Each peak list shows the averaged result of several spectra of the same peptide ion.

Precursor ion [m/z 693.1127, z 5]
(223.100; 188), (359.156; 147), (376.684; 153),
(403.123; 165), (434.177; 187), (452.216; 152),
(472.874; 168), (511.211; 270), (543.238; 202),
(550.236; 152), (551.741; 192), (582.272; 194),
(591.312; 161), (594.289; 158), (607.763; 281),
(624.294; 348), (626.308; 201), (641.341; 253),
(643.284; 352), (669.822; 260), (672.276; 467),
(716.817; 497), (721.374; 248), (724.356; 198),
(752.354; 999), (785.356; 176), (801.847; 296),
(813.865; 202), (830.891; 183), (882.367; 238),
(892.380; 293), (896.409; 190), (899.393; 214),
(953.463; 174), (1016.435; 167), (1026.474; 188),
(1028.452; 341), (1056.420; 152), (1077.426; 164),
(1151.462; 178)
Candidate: ASSHQLQPPPSHASMSSDGGAFANAENLEHC[Carbamidomethyl]AR
Est. probability: 90%
Also possible: n/a
PTMs: carbamidomethylation on C31
Calculated monoisotopic mass: 3460.5273 Da
Explained intensity: 45%
Cleavages seen: 10 of 32
Annotated peaks:
* 376.684 = b7++
* 511.211 = b5
* 543.238 = y4
* 550.236 = y9++
* 624.294 = b6
* 669.822 = b13++
* 672.276 = y5
* 724.356 = a7
* 752.354 = b7
* 785.356 = y6
* 813.865 = b16-NH3++
* 882.367 = y7-NH3
* 899.393 = y7
* 1026.474 = b10-NH3
* 1028.452 = y8

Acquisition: The biological source of the sample is Zea mays. Fragmented by CID.